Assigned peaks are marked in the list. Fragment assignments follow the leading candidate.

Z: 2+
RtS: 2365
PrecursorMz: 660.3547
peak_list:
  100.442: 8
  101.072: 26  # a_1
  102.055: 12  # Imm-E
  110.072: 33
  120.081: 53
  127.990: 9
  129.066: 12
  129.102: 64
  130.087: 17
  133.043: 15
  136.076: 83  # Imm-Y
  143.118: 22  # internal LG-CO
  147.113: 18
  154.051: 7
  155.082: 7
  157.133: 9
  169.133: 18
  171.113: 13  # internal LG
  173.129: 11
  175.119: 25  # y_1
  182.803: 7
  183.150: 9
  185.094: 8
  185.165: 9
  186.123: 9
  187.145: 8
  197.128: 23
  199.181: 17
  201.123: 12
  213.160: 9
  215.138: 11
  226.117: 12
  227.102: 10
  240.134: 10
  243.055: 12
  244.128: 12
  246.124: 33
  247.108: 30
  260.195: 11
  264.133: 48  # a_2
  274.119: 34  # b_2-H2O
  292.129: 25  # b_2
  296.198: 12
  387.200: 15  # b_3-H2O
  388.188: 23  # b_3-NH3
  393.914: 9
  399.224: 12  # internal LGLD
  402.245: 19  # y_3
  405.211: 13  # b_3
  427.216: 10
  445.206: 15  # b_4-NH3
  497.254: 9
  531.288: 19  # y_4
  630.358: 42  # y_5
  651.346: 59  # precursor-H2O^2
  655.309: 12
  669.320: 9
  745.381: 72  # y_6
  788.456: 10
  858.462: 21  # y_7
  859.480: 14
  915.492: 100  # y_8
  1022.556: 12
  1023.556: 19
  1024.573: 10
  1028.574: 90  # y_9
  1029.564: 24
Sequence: QYLGLDVENIR 99%
PTMs: none | Monoisotopic mass: 1318.6881 Da | Precursor error: +5.1 ppm | Share of listed intensity explained: 54% | Bond coverage: 8 of 10 | Species: Anaerostipes caccae | Observed mass: 1318.695 Da | Order taken from the database: Q1-Y2, N9-I10

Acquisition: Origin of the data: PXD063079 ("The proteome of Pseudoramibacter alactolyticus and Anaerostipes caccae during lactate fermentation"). Organisms in this study: Anaerostipes caccae and Pseudoramibacter alactolyticus. Sample conditions: material: cells; time: mid-exponential phase. Protein cleavage by trypsin. Instrument used: Q Exactive. Fragmentation used: HCD.